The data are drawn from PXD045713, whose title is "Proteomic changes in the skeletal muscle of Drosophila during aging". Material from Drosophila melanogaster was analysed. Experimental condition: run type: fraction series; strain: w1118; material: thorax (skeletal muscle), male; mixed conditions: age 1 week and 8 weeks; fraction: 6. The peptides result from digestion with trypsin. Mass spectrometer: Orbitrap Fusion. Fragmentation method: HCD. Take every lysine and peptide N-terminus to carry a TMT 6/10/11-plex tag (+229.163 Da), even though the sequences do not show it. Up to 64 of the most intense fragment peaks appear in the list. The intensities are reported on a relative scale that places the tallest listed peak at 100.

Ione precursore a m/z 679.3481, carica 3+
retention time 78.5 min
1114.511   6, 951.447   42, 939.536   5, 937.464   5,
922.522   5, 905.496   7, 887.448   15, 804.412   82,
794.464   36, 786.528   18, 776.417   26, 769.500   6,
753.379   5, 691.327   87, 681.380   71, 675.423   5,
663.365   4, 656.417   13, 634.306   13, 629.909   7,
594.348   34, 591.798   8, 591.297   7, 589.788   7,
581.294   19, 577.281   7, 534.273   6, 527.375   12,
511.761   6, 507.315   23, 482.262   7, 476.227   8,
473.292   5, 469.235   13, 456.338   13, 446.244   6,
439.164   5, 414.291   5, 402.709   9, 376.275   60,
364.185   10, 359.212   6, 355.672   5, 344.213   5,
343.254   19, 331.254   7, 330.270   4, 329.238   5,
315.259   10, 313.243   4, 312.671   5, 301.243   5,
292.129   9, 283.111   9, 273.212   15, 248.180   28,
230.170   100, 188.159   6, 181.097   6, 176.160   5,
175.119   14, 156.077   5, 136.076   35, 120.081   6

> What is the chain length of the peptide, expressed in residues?
It contains 14 residues.

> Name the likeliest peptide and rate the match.
ESMGGIM[Oxidation]YQLSSMK
Probability correct: 99%

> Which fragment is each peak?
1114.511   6 [b8], 951.447   42 [b7], 939.536   5 [n/a], 937.464   5 [n/a],
922.522   5 [y6], 905.496   7 [y6-NH3], 887.448   15 [b7-CH4SO], 804.412   82 [b6],
794.464   36 [y5], 786.528   18 [n/a], 776.417   26 [a6], 769.500   6 [n/a],
753.379   5 [n/a], 691.327   87 [b5], 681.380   71 [y4], 675.423   5 [n/a],
663.365   4 [y4-H2O], 656.417   13 [n/a], 634.306   13 [b4], 629.909   7 [n/a],
594.348   34 [y3], 591.798   8 [n/a], 591.297   7 [n/a], 589.788   7 [n/a],
581.294   19 [n/a], 577.281   7 [b3], 534.273   6 [n/a], 527.375   12 [n/a],
511.761   6 [n/a], 507.315   23 [y2], 482.262   7 [n/a], 476.227   8 [n/a],
473.292   5 [n/a], 469.235   13 [n/a], 456.338   13 [n/a], 446.244   6 [b2],
439.164   5 [M[Oxidation]YQ internal], 414.291   5 [n/a], 402.709   9 [n/a], 376.275   60 [y1],
364.185   10 [n/a], 359.212   6 [b1], 355.672   5 [n/a], 344.213   5 [n/a],
343.254   19 [n/a], 331.254   7 [n/a], 330.270   4 [n/a], 329.238   5 [n/a],
315.259   10 [n/a], 313.243   4 [n/a], 312.671   5 [n/a], 301.243   5 [n/a],
292.129   9 [YQ internal], 283.111   9 [n/a], 273.212   15 [n/a], 248.180   28 [n/a],
230.170   100 [whole tag], 188.159   6 [n/a], 181.097   6 [n/a], 176.160   5 [n/a],
175.119   14 [n/a], 156.077   5 [n/a], 136.076   35 [imm(Y)], 120.081   6 [n/a]

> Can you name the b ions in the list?
b1, b2, b3, b4, b5, b6, b7 and b8.

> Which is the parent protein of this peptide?
V-type proton ATPase catalytic subunit A isoform 1 (Vha68-1, P48602), residues 569 to 582.

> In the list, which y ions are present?
y1, y2, y3, y4, y5 and y6.

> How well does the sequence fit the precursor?
The computed m/z is 679.3471; the error is therefore +1.5 ppm.